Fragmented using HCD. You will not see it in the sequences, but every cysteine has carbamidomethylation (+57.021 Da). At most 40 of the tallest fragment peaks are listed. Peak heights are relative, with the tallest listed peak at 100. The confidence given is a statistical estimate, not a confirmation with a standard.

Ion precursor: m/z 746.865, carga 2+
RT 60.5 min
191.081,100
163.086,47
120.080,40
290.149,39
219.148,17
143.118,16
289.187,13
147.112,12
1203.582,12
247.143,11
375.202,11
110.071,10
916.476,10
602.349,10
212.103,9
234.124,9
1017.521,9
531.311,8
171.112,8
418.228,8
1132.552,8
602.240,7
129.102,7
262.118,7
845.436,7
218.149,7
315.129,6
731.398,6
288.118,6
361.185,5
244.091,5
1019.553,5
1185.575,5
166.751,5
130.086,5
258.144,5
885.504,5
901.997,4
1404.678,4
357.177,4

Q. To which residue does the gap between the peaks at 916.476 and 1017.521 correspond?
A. The spacing of 101.045 matches threonine (T), whose residue mass is 101.048.

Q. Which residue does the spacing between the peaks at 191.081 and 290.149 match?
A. Delta = 99.068; match: valine (V) (residue mass 99.068).

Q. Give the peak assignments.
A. 147.112 is y1+; 218.149 is y2+; 289.187 is y3+; 418.228 is y4+; 531.311 is y5+; 602.349 is y6+; 731.398 is y7+; 845.436 is y8+; 916.476 is y9+; 1017.521 is y10+; 1132.552 is y11+; 1203.582 is y12+; 191.081 is b1+; 290.149 is b2+; 361.185 is b3+; 129.102 is y1-H2O+; 130.086 is y1-NH3+; 1185.575 is y12-H2O+; 163.086 is a1+; 143.118 is int(VA-CO); 171.112 is int(VA); 244.091 is int(NE); 288.118 is int(ADT); 315.129 is int(ANE); 120.080 is immonium F

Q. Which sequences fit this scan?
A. [Carbamyl]-FVADTANEALEAAK
Confidence in the match: firm, 99%

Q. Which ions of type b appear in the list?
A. b1, b2 and b3.